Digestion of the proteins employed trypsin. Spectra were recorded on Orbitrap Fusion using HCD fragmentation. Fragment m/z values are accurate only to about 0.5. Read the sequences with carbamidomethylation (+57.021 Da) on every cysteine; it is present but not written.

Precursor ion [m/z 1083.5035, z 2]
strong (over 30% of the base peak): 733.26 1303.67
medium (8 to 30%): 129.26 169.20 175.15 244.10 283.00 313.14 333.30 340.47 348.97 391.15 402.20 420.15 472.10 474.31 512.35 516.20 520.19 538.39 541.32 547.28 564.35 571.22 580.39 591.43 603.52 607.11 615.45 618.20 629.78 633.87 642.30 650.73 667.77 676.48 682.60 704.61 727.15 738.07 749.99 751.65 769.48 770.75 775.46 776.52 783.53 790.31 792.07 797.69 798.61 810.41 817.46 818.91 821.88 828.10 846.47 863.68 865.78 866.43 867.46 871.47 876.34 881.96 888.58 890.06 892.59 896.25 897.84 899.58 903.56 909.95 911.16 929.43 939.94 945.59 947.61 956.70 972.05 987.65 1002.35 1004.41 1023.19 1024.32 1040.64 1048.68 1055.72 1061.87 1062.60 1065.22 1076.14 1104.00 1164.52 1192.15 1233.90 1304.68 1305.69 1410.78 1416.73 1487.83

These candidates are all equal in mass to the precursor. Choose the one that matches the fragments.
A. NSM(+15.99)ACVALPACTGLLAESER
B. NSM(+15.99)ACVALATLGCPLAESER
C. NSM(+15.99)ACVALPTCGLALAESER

Choice C (NSM(+15.99)ACVALPTCGLALAESER). Looking at matched b and y ions, we get 16 for A, 14 for B and 19 for C.

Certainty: high, 99%
Marked peaks: y1 at 175.15, y3 at 391.15, y4 at 520.19, y5 at 591.43, y6 at 704.61, y7 at 775.46, y8 at 888.58, y9 at 945.59, y12 at 1303.67, y13 at 1416.73, y14 at 1487.83, b4 at 420.15, b5 at 580.39, b4-18 at 402.20, b7-17 at 733.26, b8-17 at 846.47, y12 isotope at 1304.68